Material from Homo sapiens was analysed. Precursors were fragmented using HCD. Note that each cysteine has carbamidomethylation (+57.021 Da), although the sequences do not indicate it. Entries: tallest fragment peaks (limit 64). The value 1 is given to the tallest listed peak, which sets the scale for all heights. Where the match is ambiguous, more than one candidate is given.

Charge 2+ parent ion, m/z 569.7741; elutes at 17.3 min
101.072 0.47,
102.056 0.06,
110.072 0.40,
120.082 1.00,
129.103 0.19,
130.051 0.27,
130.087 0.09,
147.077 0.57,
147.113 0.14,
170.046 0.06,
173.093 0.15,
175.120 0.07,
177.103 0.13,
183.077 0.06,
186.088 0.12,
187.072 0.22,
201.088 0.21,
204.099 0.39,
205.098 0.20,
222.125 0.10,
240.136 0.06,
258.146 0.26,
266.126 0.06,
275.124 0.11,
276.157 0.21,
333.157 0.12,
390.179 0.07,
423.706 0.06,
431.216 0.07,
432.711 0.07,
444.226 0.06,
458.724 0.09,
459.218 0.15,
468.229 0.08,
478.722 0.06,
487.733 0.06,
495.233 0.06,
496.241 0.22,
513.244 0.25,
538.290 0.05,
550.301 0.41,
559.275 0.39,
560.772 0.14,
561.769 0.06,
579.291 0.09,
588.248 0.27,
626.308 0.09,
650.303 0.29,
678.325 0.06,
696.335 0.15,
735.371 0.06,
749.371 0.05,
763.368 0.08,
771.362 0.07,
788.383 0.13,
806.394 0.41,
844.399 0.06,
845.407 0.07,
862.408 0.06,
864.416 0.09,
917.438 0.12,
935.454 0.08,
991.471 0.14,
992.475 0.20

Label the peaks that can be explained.
147.08 = y1 +Q, 204.10 = y2 +G, 513.24 = y5 +HTA, 650.30 = y6 +H, 749.37 = y7 +V, 806.39 = y8 +G, 991.47 = y10 +GQ, 496.24 = y10^2, 205.10 = b2 +FG, 333.16 = b3 +Q, 390.18 = b4 +G, 626.31 = b6 +VH, 763.37 = b7 +H, 864.42 = b8 +T, 432.71 = b8^2, 935.45 = b9 +A, 468.23 = b9^2, 992.48 = b10 +G, 130.05 = y1-NH3, 186.09 = y2-H2O, 187.07 = y2-NH3, 495.23 = y5-H2O, 788.38 = y8-H2O, 458.72 = y9-H2O^2, 423.71 = b8-H2O^2, 917.44 = b9-H2O, 487.73 = b10-H2O^2, 177.10 = a2, 735.37 = a7, 560.77 = precursor-H2O^2, 173.09 = TA internal, 275.12 = HH internal, 431.22 = GVHH internal, 101.07 = Q immonium, 110.07 = H immonium, 120.08 = F immonium

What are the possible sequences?
1. FGQGVHHTAGQ (confidence 99%)

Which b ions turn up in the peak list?
b2, b3, b4, b6, b7, b8, b9 and b10.